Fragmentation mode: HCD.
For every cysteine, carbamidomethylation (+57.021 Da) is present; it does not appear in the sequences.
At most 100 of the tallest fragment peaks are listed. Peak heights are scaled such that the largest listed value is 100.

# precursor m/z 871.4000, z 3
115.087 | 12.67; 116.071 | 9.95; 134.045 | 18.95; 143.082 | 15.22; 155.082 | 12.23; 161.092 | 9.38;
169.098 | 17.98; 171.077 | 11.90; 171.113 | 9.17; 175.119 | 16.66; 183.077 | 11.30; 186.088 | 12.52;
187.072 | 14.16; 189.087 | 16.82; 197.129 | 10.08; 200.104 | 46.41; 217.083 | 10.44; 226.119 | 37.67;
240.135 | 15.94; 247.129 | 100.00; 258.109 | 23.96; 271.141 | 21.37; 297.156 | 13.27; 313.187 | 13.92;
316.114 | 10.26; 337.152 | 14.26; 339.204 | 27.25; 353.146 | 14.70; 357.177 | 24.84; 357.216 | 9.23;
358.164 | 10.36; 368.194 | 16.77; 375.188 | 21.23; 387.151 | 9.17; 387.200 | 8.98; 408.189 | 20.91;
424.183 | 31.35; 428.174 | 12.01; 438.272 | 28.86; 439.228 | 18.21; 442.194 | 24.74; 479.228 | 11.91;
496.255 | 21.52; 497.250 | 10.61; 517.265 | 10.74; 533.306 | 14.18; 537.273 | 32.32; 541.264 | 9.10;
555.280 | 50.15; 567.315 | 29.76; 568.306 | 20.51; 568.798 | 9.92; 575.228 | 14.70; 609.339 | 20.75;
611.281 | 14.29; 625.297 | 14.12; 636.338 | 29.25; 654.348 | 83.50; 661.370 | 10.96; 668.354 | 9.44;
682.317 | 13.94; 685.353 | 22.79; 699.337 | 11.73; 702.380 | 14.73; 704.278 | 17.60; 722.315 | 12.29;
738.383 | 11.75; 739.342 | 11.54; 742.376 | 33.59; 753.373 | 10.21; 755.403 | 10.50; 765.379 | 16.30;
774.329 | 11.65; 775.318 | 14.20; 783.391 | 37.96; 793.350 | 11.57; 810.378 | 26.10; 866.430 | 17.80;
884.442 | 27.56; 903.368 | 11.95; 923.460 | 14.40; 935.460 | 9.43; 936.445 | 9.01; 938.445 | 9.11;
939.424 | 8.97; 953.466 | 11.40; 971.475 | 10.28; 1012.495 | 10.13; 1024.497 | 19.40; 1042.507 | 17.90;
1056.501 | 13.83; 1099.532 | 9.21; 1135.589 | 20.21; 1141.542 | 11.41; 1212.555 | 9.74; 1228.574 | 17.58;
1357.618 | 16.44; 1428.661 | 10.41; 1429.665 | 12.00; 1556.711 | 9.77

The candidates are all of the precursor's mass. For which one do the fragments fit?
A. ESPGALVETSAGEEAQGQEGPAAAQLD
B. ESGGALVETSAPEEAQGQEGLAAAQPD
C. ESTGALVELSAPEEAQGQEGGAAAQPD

The answer is A. Matched b and y fragment ions: 20 for A, 10 for B and 2 for C.

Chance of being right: 0.99
What each peak is: 134.05 = y1, 247.13 = y2, 375.19 = y3, 517.27 = y5, 685.35 = y7, 742.38 = y8, 1056.50 = y11, 217.08 = b2, 442.19 = b5, 555.28 = b6, 654.35 = b7, 783.39 = b8, 884.44 = b9, 971.48 = b10, 1042.51 = b11, 1099.53 = b12, 1228.57 = b13, 1357.62 = b14, 1428.66 = b15, 1556.71 = b16, 357.18 = y3-H2O, 358.16 = y3-NH3, 353.15 = b4-H2O, 424.18 = b5-H2O, 537.27 = b6-H2O, 636.34 = b7-H2O, 765.38 = b8-H2O, 866.43 = b9-H2O, 953.47 = b10-H2O, 1024.50 = b11-H2O, 189.09 = a2, 115.09 = internal AA-CO, 143.08 = internal AA, 155.08 = internal PG, 169.10 = internal PA, 186.09 = internal QG, 187.07 = internal GE, 200.10 = internal AQ, 226.12 = internal PGA, 240.14 = internal PAA, 258.11 = internal QE, 271.14 = internal AAQ, 297.16 = internal GPAA, 313.19 = internal AQL, 316.11 = internal GEE, 339.20 = internal PGAL, 387.15 = internal AGEE, 438.27 = internal PGALV, 439.23 = internal PAAAQ, 567.32 = internal PGALVE, 1429.67 = b15 isotope